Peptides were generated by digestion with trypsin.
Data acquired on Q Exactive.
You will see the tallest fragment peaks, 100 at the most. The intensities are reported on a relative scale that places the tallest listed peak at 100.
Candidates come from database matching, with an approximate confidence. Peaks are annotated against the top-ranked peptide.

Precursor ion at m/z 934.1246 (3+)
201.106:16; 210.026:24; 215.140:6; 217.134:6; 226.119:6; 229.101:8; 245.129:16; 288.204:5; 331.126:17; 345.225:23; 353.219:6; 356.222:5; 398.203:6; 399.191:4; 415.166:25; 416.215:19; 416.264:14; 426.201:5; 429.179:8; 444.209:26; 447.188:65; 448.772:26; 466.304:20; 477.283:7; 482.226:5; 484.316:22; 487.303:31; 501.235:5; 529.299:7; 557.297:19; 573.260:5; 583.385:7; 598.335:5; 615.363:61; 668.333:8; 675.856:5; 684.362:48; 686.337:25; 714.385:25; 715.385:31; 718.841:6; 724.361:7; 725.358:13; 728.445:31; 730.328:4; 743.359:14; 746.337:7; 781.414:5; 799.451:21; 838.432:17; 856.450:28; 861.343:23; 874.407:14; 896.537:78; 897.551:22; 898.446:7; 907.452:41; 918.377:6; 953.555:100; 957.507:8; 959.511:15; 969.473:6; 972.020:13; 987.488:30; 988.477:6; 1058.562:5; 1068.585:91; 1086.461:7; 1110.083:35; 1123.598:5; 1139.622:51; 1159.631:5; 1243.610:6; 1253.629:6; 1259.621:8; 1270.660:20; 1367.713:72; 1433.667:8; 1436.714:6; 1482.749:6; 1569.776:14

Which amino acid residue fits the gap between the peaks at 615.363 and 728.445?
The interval measures 113.082 and matches leucine or isoleucine (L/I), residue mass 113.084.

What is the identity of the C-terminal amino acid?
Arginine, R.

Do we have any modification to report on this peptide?
Negative.

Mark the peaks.
- y2, 288.204
- y3, 345.225
- y4, 416.264
- y5, 487.303
- y6, 615.363
- y7, 728.445
- y9, 896.537
- y9++, 448.772
- y10, 953.555
- y10++, 477.283
- y11, 1068.585
- y12, 1139.622
- y13, 1270.660
- y14, 1367.713
- y14++, 684.362
- y15, 1482.749
- y16, 1569.776
- y18++, 907.452
- b4, 331.126
- b5, 444.209
- b6, 557.297
- b7, 686.337
- b9, 856.450
- b10, 987.488
- b14, 1433.667
- y6-NH3, 598.335
- y13-NH3, 1253.629
- y14-NH3++, 675.856
- y18-H2O++, 898.446
- b5-H2O, 426.201
- b7-H2O, 668.333
- b8-H2O, 781.414
- b9-H2O, 838.432
- b10-H2O, 969.473
- a5, 416.215
- a6, 529.299
- int MP-CO, 201.106
- int PF-CO, 217.134
- int GPA, 226.119
- int MP, 229.101
- int PF, 245.129
- int IIE, 356.222
- int DPMA, 415.166
- int PFSD, 447.188

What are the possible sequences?
AGSDIIELGMPFSDPMADGPAIQAAGLR
ID confidence: 0.99

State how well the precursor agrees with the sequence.
The calculated m/z comes out at 934.1263, for an error of -1.8 ppm.

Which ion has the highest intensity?
The peak at m/z 953.555 is the ion y10, which here means the last 10 residues (GPAIQAAGLR), charge 1+.

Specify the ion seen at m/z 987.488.
The peak at m/z 987.488 belongs to b10, i.e. the first 10 residues (AGSDIIELGM), charge 1+.

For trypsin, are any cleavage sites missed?
Missed sites: 0.